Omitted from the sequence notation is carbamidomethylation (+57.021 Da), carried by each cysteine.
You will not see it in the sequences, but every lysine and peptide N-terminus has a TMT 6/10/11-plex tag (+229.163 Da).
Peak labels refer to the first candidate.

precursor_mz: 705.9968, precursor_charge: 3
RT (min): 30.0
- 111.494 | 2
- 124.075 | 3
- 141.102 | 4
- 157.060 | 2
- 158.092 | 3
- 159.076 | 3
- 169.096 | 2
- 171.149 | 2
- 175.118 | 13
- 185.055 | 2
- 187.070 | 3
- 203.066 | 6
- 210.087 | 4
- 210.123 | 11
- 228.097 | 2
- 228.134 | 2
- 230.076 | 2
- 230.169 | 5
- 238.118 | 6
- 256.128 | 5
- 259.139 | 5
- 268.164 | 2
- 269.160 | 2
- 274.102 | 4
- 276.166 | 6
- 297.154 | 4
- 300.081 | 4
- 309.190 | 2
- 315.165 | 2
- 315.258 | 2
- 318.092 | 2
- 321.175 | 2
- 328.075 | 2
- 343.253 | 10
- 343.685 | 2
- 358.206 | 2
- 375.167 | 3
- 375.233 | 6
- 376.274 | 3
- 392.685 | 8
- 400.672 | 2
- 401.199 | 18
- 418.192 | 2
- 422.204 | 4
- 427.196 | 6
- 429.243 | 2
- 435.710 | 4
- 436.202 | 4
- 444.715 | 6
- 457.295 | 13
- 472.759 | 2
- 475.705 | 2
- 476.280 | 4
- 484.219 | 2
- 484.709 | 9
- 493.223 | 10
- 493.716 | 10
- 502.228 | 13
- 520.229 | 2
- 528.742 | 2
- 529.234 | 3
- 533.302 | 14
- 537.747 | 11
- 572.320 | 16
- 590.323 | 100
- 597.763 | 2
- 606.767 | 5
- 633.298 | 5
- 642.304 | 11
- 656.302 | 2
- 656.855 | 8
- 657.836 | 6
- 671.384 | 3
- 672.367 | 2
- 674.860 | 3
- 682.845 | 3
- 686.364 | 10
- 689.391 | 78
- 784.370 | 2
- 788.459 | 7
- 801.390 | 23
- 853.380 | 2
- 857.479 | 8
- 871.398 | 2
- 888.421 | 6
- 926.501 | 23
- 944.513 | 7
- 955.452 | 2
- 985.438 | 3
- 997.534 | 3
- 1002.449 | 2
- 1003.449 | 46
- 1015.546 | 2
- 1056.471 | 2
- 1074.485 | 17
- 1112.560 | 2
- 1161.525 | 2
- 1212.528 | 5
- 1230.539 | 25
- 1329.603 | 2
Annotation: 175.118 (y1), 276.166 (y2), 375.233 (y3), 476.280 (y4), 533.302 (y5), 590.323 (y6), 689.391 (y7), 788.459 (y8), 955.452 (y9), 343.253 (b1), 457.295 (b2), 572.320 (b3), 686.364 (b4), 801.390 (b5), 888.421 (b6), 1003.449 (b7), 1074.485 (b8), 1161.525 (b9), 158.092 (y1-NH3), 259.139 (y2-NH3), 358.206 (y3-NH3), 671.384 (y7-H2O), 672.367 (y7-NH3), 857.479 (y9-H3PO4), 429.243 (y9-H3PO4²⁺), 944.513 (y10-H3PO4), 472.759 (y10-H3PO4²⁺), 1015.546 (y11-H3PO4), 784.370 (b5-NH3), 871.398 (b6-NH3), 985.438 (b7-H2O), 1056.471 (b8-H2O), 1230.539 (b10-H3PO4), 1329.603 (b11-H3PO4), 315.258 (a1), 159.076 (int(AS)), 185.055 (int(DS-H2O)), 187.070 (int(DA)), 203.066 (int(DS)), 230.076 (int(ND)), 274.102 (int(SDA)), 300.081 (int(DSD-H2O)), 315.165 (int(VGGT)), 318.092 (int(DSD)), 230.169 (cleaved tag)
Hits: {"LNDNDSDASS(+79.97)VVGGTVTR": "99%"}
Calculated mass: 2114.9684 Da | Explained intensity: 64% | Backbone bonds with an ion: 17 of 17 | Residues whose order the peaks leave open: none

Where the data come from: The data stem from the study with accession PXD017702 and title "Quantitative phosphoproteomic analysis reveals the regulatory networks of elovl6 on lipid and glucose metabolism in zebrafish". The sample originates from Danio rerio. Liver lysis in 8 M urea, trypsin digestion, TMT labelling and pooling, high-pH reverse-phase fractionation into 6 fractions, IMAC phosphopeptide enrichment; nanoLC (EASY-nLC 1000) Q Exactive Plus DDA, HCD. Sample details: material: liver; extract: IMAC phosphopeptide enrichment; tmt mix: wild type and elovl6 knockout livers. Proteins were cut into peptides with trypsin. The fragmentation method was HCD, and the measurements were made on Q Exactive Plus.